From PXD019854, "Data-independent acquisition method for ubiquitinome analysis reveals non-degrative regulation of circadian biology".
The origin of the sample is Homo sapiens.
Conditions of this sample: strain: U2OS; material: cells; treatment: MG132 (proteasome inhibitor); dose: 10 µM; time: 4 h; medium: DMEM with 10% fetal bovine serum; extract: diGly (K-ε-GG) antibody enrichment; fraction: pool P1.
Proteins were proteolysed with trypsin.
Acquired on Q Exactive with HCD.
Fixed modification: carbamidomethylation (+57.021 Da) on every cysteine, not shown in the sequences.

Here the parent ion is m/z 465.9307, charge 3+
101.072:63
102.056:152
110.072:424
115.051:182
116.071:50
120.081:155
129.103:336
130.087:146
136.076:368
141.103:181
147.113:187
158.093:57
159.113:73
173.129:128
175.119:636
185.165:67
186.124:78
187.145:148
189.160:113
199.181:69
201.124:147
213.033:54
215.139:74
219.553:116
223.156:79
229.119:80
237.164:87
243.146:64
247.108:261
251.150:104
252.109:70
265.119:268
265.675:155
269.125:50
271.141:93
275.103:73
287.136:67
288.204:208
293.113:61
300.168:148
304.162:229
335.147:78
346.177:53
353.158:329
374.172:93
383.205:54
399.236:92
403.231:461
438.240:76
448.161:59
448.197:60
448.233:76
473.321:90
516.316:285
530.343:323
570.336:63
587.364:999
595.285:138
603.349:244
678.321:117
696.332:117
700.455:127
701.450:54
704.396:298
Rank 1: TNHIETLGK[GG]LR
Confidence: 0.99
Mods: a diglycine remnant of ubiquitin on K9
Error: +5.2 ppm
Intensity explained: 39%
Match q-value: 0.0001
Protein: General transcription factor 3C polypeptide 1 (GTF3C1, Q12789)
Protein positions: 270-280
Observed mass: 1394.770 Da
Order not fixed by the main ion series: T1-H3, I4-E5
Annotation: immonium E 102.056; immonium H 110.072; y1-NH3 158.093; y1 175.119; y3++ 265.675; y2 288.204; b3-H2O 335.147; b3 353.158; b4-H2O 448.233; y3 530.343; y4-NH3 570.336; y4 587.364; b5 595.285; b6-H2O 678.321; b6 696.332; y5 700.455